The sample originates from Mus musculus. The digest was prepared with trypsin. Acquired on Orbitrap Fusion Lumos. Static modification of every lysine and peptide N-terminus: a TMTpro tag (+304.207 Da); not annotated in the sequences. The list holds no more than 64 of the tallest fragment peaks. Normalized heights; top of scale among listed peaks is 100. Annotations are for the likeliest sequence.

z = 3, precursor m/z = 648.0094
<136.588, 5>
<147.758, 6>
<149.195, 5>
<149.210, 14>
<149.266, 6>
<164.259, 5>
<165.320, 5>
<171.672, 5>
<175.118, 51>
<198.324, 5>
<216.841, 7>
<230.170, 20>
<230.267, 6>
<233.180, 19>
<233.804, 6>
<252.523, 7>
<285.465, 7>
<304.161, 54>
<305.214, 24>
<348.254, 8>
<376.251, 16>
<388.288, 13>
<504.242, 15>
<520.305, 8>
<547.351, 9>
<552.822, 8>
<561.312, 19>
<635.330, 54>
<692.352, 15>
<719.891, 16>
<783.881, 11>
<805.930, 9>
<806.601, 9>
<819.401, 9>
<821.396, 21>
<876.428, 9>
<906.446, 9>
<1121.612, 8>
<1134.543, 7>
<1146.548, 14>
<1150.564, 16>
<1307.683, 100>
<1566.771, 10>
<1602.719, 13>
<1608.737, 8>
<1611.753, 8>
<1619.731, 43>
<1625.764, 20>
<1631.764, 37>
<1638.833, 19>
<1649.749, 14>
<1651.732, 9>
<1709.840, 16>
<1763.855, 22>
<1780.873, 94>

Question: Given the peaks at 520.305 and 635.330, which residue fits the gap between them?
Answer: Peak-to-peak difference 115.025; matches aspartate (D), residue mass 115.027.

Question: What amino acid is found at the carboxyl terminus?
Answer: Arginine, symbol R.

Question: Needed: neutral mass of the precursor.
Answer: That works out to 1941.006 Da: (m/z − 1.00728) × 3.

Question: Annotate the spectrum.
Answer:
- 1307.683: y9
- 635.330: b4
- 304.161: y2
- 175.118: y1
- 305.214: whole tag
- 821.396: b6
- 561.312: y7++
- 376.251: b1
- 719.891: b9++
- 504.242: y4
- 692.352: b5
- 783.881: y12++
- 1566.771: y12
- 547.351: internal NK
- 1121.612: y7
- 520.305: b3
- 348.254: a1

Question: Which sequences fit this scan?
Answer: AGSDGEANKAEER [near certain, 99%]

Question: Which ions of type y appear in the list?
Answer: y1, y2, y4, y7, y9 and y12.